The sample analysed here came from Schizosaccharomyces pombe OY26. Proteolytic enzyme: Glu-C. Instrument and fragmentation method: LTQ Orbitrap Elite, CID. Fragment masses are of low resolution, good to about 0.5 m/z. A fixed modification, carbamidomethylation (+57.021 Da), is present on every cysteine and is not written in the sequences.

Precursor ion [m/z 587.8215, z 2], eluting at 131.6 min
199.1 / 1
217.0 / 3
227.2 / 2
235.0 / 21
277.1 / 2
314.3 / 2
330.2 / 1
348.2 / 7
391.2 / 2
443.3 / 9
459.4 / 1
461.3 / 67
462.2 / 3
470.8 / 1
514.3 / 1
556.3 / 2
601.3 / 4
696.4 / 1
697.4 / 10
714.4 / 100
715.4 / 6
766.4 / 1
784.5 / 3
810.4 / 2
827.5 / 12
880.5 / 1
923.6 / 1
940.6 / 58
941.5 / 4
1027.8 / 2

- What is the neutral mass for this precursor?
  The calculation (m/z − 1.00728) × 2 returns 1173.628 Da.

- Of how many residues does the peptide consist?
  10 amino acid residues.

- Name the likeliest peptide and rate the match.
  FENPLILLSE
Assignment confidence: 0.99
Also possible: none in contention

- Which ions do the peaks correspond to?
    217.0 y2-H2O
  235.0 y2
  277.1 b2
  348.2 y3
  391.2 b3
  443.3 y4-H2O
  461.3 y4
  462.2 y4 isotope
  556.3 y5-H2O
  601.3 b5
  696.4 b6-H2O
  697.4 b6-NH3
  714.4 b6
  715.4 b6 isotope
  766.4 y7-H2O
  784.5 y7
  810.4 b7-NH3
  827.5 b7
  940.6 b8
  941.5 b8 isotope

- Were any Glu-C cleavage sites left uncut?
  It contains 1, located after E2.

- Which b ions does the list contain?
  b2, b3, b5, b6, b7 and b8.

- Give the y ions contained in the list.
  y2, y3, y4 and y7.

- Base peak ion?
  Ion b6 is the peak at m/z 714.4: the first 6 residues (FENPLI), charge 1+.